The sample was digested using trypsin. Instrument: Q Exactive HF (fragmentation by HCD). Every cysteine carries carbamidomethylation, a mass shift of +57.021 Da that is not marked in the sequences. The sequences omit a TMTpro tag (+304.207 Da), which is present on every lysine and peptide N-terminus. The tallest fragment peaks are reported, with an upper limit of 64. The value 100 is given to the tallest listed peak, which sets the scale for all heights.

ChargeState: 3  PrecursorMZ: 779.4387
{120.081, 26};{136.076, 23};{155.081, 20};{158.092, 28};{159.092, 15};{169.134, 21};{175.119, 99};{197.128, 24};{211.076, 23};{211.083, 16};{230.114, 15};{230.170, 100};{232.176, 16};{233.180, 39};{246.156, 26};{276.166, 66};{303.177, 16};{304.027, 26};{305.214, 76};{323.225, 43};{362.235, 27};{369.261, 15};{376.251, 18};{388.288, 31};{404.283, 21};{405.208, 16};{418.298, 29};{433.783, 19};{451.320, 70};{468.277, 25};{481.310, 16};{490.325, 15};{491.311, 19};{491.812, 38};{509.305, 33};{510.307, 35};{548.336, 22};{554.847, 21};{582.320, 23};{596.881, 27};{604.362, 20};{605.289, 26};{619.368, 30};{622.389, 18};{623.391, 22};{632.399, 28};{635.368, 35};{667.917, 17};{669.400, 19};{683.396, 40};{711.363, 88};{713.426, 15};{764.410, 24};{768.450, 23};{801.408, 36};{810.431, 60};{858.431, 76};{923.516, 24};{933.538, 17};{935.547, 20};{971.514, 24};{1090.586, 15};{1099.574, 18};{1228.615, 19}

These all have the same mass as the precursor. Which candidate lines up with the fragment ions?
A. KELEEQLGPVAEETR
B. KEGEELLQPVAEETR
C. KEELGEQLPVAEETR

Which one? A, KELEEQLGPVAEETR. Matched b and y fragment ions: 16 for A, 8 for B and 10 for C.

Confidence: 99%
Matched peaks: 175.119 -> y(1) | 276.166 -> y(2) | 405.208 -> y(3) | 605.289 -> y(5) | 801.408 -> y(7) | 858.431 -> y(8) | 971.514 -> y(9) | 1099.574 -> y(10) | 1228.615 -> y(11) | 369.261 -> b(1)++ | 433.783 -> b(2)++ | 490.325 -> b(3)++ | 554.847 -> b(4)++ | 619.368 -> b(5)++ | 683.396 -> b(6)++ | 768.450 -> b(8)++ | 158.092 -> y(1)-NH3 | 305.214 -> whole tag